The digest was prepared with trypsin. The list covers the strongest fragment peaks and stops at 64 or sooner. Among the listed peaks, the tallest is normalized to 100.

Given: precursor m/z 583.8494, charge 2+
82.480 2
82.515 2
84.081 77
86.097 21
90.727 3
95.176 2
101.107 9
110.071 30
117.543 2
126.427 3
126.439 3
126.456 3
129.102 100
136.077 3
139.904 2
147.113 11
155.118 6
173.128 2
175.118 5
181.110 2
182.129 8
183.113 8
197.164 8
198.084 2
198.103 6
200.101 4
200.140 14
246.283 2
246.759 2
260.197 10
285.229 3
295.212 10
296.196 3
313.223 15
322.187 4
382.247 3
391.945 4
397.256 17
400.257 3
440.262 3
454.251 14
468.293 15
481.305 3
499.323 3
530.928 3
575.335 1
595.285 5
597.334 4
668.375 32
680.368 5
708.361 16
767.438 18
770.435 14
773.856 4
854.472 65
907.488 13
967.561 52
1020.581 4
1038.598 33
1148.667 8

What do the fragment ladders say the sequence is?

Charge 2+ and m/z 583.8494 put the neutral mass of the precursor at 1165.684 Da.

For the y series, read from the C-terminus and start from water plus a proton (19.018):
y1 147.113: +128.095 = K
y2 260.197: +113.084 = L/I
y3 397.256: +137.059 = H
y4 468.293: +71.037 = A
y5 597.334: +129.041 = E
y6 668.375: +71.041 = A
y7 767.438: +99.063 = V
y8 854.472: +87.034 = S
y9 967.561: +113.089 = L/I
y10 1038.598: +71.037 = A
Gap from the last y ion to MH+: 128.09 = K

Here is the b series, read from the N-terminus and starting from a proton (1.007):
b2 200.140: +199.133 = a gap consistent with A + K
b3 313.223: +113.083 = L/I
b4 400.257: +87.034 = S
b5 499.323: +99.066 = V
b 770.435: +271.112 = a gap consistent with D + R
b 907.488: +137.053 = H
b 1020.581: +113.093 = L/I
End of the b ladder to MH+ - H2O: 128.10 = K

The matched sequence, KAISVAEAHLK, has a theoretical mass of 1165.682 Da. The steps do not tell L from I, so the letters chosen there are not shown by the ladders.

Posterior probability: 99%
Peak annotations: 129.102 [y1-H2O], 84.081 [imm K-NH3], 854.472 [y8], 967.561 [y9], 1038.598 [y10], 668.375 [y6], 110.071 [imm H], 86.097 [imm L/I], 767.438 [y7], 397.256 [y3], 313.223 [b3], 468.293 [y4], 454.251 [b9^2+], 200.140 [b2], 770.435 [b8], 907.488 [b9], 147.113 [y1], 260.197 [y2], 295.212 [b3-H2O], 101.107 [a1], 183.113 [b2-NH3], 182.129 [b2-H2O], 1020.581 [b10], 322.187 [int. AHL], 597.334 [y5], 285.229 [a3], 400.257 [b4], 382.247 [b4-H2O], 499.323 [b5], 481.305 [b5-H2O], 296.196 [b3-NH3], 575.335 [parent-NH3^2+]